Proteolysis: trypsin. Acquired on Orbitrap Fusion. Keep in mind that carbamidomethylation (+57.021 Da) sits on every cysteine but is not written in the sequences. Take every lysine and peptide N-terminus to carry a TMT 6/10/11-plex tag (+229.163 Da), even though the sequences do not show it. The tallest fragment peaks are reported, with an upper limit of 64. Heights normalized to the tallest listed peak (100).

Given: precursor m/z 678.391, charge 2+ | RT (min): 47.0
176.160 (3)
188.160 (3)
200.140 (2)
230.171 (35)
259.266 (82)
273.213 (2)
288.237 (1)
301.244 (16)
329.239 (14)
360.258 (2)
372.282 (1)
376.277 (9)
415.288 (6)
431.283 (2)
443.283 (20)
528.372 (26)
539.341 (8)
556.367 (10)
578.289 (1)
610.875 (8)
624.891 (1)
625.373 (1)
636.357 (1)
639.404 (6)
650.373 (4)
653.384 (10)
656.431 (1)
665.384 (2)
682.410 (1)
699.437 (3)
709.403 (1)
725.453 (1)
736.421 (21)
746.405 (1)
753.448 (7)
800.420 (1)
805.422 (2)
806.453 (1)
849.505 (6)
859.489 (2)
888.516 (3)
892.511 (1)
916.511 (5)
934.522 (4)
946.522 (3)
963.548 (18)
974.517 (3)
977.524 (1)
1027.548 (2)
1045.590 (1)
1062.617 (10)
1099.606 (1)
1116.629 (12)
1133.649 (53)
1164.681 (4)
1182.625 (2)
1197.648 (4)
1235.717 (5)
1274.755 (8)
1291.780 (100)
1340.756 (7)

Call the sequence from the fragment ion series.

The neutral mass of the precursor (m/z 678.391, 2+) is 1354.767 Da.

y series, C-terminal residue first, counted from water plus a proton (19.018):
y1 376.277: +357.259 = K(+229.16)
y2 539.341: +163.064 = Y
y3 653.384: +114.043 = N
y4 800.420: +147.036 = M(+15.99)
y6 1027.548: +227.128 = a gap (could be A + R, or L/I + N, or Q + V, in either order)
The whole peptide (MH+) lies 328.23 above the last y ion, matching V with the terminal +229.16

We read the b series from the N-terminus, starting from a proton (1.007):
b1 329.239: +328.232 = V with the terminal +229.16
b2 443.283: +114.044 = N
b3 556.367: +113.084 = L/I

Matched to VNIM(+15.99)NYK, 1354.768 Da calc. The masses do not tell L from I, so that choice is not read from the ladders.

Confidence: 99%
Assignments: cleaved tag (230.171); a3 (528.372); y4-CH4SO (736.421); b2 (443.283); y6-CH4SO (963.548); a1 (301.244); b1 (329.239); y3 (653.384); b3 (556.367); y1 (376.277); y2 (539.341); b5-CH4SO (753.448); b4-CH4SO (639.404); y5-CH4SO (849.505); a2 (415.288); b6-CH4SO (916.511); y6 (1027.548); y3-NH3 (636.357); y4 (800.420)